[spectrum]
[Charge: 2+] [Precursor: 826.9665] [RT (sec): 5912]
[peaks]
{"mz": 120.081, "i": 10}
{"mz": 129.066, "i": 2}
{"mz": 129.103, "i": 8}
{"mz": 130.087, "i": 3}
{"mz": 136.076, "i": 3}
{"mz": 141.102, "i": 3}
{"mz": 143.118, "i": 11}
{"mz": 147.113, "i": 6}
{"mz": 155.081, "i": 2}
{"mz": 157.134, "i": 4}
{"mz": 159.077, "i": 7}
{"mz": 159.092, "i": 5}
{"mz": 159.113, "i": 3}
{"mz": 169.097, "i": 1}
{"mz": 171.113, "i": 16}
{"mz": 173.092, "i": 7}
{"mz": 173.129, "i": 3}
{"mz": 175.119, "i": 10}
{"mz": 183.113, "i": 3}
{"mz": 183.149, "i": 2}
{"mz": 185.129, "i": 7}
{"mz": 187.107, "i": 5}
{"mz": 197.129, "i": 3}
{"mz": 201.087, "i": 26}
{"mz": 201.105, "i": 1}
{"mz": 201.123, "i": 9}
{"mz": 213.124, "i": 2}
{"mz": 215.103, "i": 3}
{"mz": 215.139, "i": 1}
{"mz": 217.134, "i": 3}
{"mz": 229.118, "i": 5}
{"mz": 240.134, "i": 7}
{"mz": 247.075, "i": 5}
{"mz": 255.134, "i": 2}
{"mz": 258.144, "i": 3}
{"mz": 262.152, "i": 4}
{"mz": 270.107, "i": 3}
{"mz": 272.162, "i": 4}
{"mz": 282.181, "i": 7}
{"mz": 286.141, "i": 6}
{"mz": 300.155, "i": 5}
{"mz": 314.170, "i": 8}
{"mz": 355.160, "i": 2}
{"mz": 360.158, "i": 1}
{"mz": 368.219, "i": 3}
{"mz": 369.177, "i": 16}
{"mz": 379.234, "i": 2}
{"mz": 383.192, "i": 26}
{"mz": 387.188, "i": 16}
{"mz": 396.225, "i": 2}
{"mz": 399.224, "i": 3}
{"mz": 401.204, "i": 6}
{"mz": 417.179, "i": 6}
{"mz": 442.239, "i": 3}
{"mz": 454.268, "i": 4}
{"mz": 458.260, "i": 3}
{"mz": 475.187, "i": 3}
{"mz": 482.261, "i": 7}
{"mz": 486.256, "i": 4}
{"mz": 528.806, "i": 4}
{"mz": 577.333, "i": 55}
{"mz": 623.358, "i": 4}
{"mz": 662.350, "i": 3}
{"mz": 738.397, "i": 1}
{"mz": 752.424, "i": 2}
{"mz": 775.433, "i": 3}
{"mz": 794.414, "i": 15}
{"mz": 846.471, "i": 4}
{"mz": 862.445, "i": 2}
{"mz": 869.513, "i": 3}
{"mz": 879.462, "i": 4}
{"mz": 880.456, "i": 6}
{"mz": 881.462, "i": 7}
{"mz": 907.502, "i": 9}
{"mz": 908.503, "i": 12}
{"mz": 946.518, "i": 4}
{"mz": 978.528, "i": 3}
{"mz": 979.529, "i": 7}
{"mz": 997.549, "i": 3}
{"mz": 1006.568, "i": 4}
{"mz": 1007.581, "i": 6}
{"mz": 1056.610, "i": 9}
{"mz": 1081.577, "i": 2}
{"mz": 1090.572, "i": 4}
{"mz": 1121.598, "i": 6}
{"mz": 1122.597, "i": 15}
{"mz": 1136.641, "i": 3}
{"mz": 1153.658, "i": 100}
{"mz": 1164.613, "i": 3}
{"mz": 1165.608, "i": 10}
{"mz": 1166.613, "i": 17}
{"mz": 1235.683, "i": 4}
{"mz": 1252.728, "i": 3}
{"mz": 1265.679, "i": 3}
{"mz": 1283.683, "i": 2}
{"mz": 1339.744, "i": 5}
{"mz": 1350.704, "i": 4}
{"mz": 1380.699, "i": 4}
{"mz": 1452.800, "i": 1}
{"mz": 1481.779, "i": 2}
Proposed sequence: AELSVPPLALAESLSR
Confidence: almost certain
Competing matches: none found
Modifications: none
Calculated mass: 1651.9145 Da
Error: +2.4 ppm
Matched intensity: 45%
Bond coverage: 10 of 15
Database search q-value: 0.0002
Taxon: Myxococcus xanthus
Measured neutral mass: 1651.918 Da
Assignments: int. LA-28 at 157.134, int. SV-28 at 159.113, int. SV-18 at 169.097, a2 at 173.092, y1 at 175.119, int. LA at 185.129, int. SV at 187.107, int. VP at 197.129, b2 at 201.087, y2 at 262.152, int. PLA at 282.181, b3 at 314.170, int. PPLA at 379.234, b4-18 at 383.192, b4 at 401.204, b5-18 at 482.261, y10^2 at 528.806, y11^2 at 577.333, y6 at 662.350, y7 at 775.433, y8 at 846.471, y10 at 1056.610, y11-17 at 1136.641, y11 at 1153.658, y12 at 1252.728
Further peaks fit a co-eluting peptide: SLGLDAVEPELAALAGK, 2+, precursor 827.46. Ions: y1 at 147.113, b2 at 201.123, b3 at 258.144, b5 at 486.256, y9 at 869.513, y13 at 1283.683

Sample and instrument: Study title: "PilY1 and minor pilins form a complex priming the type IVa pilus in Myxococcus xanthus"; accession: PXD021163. Taxonomy: Myxococcus xanthus DK 1622. Experimental condition: strain: DK1622 derivative. Enzymatic digestion was performed using trypsin. Measured on Q Exactive.